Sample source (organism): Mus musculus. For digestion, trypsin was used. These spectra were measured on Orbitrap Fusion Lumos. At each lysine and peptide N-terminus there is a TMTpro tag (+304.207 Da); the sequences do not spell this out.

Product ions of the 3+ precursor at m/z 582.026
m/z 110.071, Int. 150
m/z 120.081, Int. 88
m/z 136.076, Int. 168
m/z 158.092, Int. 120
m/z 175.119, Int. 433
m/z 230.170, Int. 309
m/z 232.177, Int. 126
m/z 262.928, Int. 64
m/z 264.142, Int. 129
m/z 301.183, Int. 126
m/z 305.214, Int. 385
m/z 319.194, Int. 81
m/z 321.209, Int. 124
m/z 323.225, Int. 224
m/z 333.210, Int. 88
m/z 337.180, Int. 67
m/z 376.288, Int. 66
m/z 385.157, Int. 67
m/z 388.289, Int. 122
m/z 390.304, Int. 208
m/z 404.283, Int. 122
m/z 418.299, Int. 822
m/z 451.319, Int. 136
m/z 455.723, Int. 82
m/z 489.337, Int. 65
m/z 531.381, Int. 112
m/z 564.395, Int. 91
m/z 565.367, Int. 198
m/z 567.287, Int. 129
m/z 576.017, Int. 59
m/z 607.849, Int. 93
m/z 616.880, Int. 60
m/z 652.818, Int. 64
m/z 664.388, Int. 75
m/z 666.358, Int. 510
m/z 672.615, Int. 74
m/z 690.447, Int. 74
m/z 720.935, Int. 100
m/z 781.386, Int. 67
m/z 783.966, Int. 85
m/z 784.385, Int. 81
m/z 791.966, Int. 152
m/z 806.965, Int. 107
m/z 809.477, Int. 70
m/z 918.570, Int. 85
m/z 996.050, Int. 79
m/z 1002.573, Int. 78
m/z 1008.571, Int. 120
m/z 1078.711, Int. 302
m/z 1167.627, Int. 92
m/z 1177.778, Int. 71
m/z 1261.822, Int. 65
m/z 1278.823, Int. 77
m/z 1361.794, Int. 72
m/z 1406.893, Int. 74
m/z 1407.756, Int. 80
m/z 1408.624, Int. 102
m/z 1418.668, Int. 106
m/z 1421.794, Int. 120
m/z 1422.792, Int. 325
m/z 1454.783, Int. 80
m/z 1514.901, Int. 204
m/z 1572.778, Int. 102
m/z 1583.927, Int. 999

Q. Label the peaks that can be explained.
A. 418.30 (b1+) | 666.36 (y5+) | 175.12 (y1+) | 305.21 (tag ion) | 1078.71 (b4+) | 390.30 (a1+) | 136.08 (Y immonium) | 567.29 (y4+) | 158.09 (y1-NH3+) | 531.38 (b2+) | 1278.82 (b6+) | 1406.89 (b7+) | 1177.78 (b5+) | 781.39 (y6+) | 576.02 (p-H2O+++)

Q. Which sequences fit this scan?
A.
* IIKDVTQYR (0.99)

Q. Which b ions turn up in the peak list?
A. b1, b2, b4, b5, b6 and b7.

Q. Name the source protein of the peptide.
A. Collagen alpha-5(VI) chain (Col6a5, A6H584), residues 205 to 213 (shared; other genes: 1).

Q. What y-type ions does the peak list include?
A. y1, y4, y5 and y6.

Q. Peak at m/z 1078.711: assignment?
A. The ion b4+ gives the peak at m/z 1078.711; it corresponds to the first 4 residues (IIKD), charge 1+.